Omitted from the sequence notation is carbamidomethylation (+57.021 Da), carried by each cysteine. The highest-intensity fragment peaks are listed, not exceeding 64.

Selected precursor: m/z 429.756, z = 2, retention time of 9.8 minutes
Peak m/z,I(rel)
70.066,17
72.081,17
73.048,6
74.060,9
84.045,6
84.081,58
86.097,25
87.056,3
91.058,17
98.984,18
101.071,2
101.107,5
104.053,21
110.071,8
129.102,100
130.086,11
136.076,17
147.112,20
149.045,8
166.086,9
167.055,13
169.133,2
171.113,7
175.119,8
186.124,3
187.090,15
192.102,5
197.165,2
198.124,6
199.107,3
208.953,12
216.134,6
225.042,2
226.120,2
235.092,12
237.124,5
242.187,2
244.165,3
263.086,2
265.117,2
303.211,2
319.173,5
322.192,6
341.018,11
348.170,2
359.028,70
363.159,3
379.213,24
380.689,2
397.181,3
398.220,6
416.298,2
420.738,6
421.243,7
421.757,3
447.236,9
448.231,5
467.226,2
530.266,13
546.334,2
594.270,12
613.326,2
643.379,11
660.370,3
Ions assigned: y1 +K (147.11) | y6 (643.38) | y6(2+) (322.19) | b2 +KS (216.13) | y1-18 (129.10) | y1-17 (130.09) | b2-18 (198.12) | b2-17 (199.11) | a1 (101.11) | precursor-17(2+) (421.24) | imm(P) (70.07) | imm(V) (72.08) | imm(K-17) (84.08) | imm(N) (87.06)
Proposed sequence: KSPVSVNK, 90%
Modified residues: none | Chemical formula: C37H67N11O12 | Theoretical neutral mass: 857.4971 Da | Share of listed intensity explained: 38% | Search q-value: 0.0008 | Protein's organism: Nasonia vitripennis | Precursor neutral mass: 857.497 Da | Order not fixed by the main ion series: K1-S2, P3-N7

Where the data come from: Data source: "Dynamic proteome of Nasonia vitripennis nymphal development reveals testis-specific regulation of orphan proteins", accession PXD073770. The material is from Nasonia vitripennis. Protein digestion was performed with trypsin. The instrument was Q Exactive HF.